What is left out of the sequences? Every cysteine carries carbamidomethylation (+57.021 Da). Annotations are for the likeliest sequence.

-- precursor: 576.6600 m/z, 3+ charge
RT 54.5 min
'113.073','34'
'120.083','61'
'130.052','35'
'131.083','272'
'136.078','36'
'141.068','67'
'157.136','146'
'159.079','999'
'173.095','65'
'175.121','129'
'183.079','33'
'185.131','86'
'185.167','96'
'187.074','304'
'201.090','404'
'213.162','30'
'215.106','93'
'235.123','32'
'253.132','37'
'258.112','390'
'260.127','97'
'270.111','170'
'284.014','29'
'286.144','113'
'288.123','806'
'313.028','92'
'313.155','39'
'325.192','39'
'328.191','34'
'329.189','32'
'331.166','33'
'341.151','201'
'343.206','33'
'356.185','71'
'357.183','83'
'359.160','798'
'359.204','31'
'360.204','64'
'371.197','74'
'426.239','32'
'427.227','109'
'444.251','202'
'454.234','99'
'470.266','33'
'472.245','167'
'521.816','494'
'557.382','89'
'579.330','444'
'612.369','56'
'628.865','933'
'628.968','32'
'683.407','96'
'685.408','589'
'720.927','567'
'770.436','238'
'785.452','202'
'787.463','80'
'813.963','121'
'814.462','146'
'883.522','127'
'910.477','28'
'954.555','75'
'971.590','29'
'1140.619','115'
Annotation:
ion	m/z
y7	787.463
y9	971.590
y10^2+	521.816
y11^2+	579.330
y12^2+	628.865
y13^2+	685.408
y14^2+	720.927
y15^2+	785.452
y16^2+	813.963
b2	159.079
b3	288.123
b4	359.160
b5	472.245
y2-H2O	213.162
y5-NH3	612.369
y6-NH3	683.407
y7-NH3	770.436
y8-NH3	883.522
y9-NH3	954.555
y11-NH3	1140.619
b2-H2O	141.068
b3-H2O	270.111
b4-H2O	341.151
b5-H2O	454.234
a2	131.083
a3	260.127
internal EA-CO	173.095
internal EA-H2O	183.079
internal GE	187.074
internal EA	201.090
internal VD	215.106
internal GEA	258.112
internal GEAI	371.197
y16^2+ M+1	814.462
Rank 1: TGEAIVDAALSALRQ[Deamidated]LV
Confidence in the match: 99%
Close rivals: none
Modifications: deamidation on Q15
Molecular formula: C75H130N20O26
Monoisotopic mass: 1726.9465 Da
Error: +6.7 ppm
Bond coverage: 9 of 16
Measured neutral mass: 1726.958 Da
Residues the ladder does not order: A9-L10, S11-V17

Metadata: The sample was obtained from Homo sapiens. Fragmentation used: HCD.